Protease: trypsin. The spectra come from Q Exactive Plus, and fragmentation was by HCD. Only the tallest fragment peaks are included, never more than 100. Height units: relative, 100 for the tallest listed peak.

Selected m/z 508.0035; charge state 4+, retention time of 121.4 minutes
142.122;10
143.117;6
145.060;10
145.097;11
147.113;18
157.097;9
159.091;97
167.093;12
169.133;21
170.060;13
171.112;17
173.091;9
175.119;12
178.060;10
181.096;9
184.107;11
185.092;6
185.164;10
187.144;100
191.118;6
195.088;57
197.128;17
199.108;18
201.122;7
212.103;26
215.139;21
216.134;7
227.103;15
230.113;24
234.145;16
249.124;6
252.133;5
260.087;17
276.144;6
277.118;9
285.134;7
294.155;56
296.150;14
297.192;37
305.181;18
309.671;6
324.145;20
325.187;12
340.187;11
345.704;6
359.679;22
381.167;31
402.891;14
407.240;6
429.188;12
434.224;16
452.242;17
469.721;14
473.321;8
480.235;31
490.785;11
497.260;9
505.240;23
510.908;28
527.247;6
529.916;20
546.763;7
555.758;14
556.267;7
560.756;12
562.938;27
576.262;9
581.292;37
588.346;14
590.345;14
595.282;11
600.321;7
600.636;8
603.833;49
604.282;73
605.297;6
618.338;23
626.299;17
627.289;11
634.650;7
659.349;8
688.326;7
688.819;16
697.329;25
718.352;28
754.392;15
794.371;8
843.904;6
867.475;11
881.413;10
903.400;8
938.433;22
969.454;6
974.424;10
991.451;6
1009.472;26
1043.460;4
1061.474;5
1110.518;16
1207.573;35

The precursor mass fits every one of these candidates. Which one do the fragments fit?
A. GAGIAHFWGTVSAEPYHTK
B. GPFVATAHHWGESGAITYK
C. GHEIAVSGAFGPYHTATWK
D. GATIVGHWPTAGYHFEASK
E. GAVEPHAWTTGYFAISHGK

GATIVGHWPTAGYHFEASK, choice D. Counting the matched b and y ions gives 2 for A, 3 for B, 3 for C, 23 for D and 3 for E.

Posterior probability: 0.99
Ions assigned: 145.097 -> AT-CO internal, 147.113 -> y1, 157.097 -> VG internal, 159.091 -> immonium W, 167.093 -> GH-CO internal, 171.112 -> PT-CO internal, 173.091 -> AT internal, 181.096 -> PT-H2O internal, 187.144 -> TI-CO internal, 195.088 -> GH internal, 197.128 -> TI-H2O internal, 199.108 -> PT internal, 212.103 -> b3-H2O, 215.139 -> TI internal, 216.134 -> y2-H2O, 230.113 -> b3, 234.145 -> y2, 249.124 -> FE-CO internal, 277.118 -> FE internal, 285.134 -> HF internal, 294.155 -> VGH internal, 296.150 -> HW-CO internal, 305.181 -> y3, 309.671 -> b7-H2O^2+, 324.145 -> HW internal, 325.187 -> b4-H2O, 359.679 -> y6^2+, 381.167 -> GHW internal, 407.240 -> IVGH internal, 429.188 -> AGYH internal, 434.224 -> y4, 469.721 -> y8^2+, 480.235 -> VGHW internal, 505.240 -> y9^2+, 510.908 -> y13^3+, 529.916 -> y14^3+, 546.763 -> y10-H2O^2+, 555.758 -> y10^2+, 562.938 -> y15^3+, 581.292 -> y5, 595.282 -> y11-H2O^2+, 600.636 -> y16^3+, 618.338 -> b7-H2O, 627.289 -> PTAGYH internal, 688.326 -> y12-H2O^2+, 688.819 -> y12-NH3^2+, 697.329 -> y12^2+, 718.352 -> y6, 794.371 -> y14^2+, 843.904 -> y15^2+, 881.413 -> y7, 938.433 -> y8, 1009.472 -> y9, 1110.518 -> y10, 1207.573 -> y11